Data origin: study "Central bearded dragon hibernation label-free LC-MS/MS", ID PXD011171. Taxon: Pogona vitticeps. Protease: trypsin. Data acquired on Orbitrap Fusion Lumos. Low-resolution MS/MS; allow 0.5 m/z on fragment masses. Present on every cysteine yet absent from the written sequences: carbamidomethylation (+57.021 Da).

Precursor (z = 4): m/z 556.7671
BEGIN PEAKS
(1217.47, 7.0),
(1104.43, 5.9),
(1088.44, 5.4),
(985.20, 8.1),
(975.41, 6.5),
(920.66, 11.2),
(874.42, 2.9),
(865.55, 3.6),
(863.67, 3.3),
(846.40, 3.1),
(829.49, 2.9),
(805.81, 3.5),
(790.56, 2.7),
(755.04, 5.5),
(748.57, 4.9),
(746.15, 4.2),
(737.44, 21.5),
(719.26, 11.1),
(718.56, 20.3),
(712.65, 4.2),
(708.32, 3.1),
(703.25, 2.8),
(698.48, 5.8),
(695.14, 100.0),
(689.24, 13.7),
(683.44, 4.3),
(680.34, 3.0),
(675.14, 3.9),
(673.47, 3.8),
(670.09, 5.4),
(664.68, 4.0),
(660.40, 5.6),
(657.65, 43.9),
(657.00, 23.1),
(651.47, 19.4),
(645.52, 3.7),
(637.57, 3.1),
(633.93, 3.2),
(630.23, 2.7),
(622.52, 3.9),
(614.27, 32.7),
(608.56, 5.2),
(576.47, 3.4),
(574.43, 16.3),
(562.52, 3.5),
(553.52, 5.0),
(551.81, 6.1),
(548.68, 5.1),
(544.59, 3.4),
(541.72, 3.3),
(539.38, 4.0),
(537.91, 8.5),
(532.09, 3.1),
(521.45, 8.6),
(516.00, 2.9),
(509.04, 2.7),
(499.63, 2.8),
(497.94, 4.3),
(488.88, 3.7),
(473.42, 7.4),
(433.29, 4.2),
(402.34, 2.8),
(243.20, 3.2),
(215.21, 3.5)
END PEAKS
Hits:
1) AALENDDRSEEEKYTAVQR, probability 99%
PTMs: none | Formula: C91H146N28O37 | Monoisotopic mass: 2223.0404 Da | Precursor mass error: -0.5 ppm | Intensity explained: 52% | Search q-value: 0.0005 | Organism: Pogona vitticeps | Measured neutral mass: 2223.039 Da | Order not shown by the fragments: R8-E10, V17-R19
Labelled peaks:
402.34 y3
473.42 y4
537.91 y13 3+
562.52 y9 2+
574.43 y5
614.27 b6 or y15 3+
657.00 y16 3+
680.34 b12 2+
695.14 y17 3+
718.56 y18 3+
719.26 y6-H2O
737.44 y6
748.57 y12 2+
863.67 y14 2+
865.55 y7
920.66 y15 2+
985.20 y16 2+